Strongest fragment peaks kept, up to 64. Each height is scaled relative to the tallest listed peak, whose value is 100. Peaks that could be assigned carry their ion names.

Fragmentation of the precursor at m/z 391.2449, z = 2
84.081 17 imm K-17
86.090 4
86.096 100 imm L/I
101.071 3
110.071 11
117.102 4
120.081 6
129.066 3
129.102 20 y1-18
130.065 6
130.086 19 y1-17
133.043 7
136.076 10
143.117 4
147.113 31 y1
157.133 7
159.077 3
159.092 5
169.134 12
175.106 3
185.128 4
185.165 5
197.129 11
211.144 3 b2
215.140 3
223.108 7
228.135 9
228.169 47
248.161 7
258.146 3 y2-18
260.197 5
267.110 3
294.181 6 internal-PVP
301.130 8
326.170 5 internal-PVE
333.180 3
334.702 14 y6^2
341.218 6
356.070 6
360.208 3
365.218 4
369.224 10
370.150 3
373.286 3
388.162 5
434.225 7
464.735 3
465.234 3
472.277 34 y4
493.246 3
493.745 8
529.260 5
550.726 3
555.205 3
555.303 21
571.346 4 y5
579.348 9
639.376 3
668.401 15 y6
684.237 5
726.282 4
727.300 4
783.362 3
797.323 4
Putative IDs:
- IPVPVEK 0.90
PTMs: none
Theoretical neutral mass: 780.4745 Da
Share of listed intensity explained: 46%
Cleavages seen: 4 of 6
Source protein: Acetyl-CoA carboxylase 1 (ACACB, F6WVE9)
Residues whose order the peaks leave open: P4-E6

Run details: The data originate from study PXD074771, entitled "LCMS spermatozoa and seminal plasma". The material is from Equus caballus. Conditions of this sample: material: spermatozoa (semen pellet). enzyme=trypsin. The fragmentation method was HCD, and the measurements were made on Q Exactive HF.